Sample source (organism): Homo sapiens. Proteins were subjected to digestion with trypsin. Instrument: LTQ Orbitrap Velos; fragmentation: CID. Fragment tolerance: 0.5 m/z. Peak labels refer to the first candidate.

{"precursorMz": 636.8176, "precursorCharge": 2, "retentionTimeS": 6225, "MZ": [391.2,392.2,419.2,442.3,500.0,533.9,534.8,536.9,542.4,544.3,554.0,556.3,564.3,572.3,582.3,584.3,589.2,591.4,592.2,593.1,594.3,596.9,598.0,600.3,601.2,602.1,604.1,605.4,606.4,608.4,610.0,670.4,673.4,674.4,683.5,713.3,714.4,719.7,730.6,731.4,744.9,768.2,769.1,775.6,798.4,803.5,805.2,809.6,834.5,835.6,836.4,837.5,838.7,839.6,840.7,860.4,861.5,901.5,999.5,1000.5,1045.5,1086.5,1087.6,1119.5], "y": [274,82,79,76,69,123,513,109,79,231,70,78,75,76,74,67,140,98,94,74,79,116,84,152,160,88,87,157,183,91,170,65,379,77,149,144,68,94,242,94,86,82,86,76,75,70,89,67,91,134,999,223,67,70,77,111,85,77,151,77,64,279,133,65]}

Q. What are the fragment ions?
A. y4 at 544.3, y5 +E at 673.4, y6 +Y at 836.4, y7 +Y at 999.5, y8 +S at 1086.5, y9²⁺ +D at 601.2, b5 at 600.3, y8-H2O²⁺ at 534.8, b5-H2O at 582.3, y5 13C at 674.4, y6 13C at 837.5, y7 13C at 1000.5, y8 13C at 1087.6

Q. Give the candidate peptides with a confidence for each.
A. ADSYYEYLLK[Label:13C(6)15N(2)]
How sure: 99%
Other candidates: none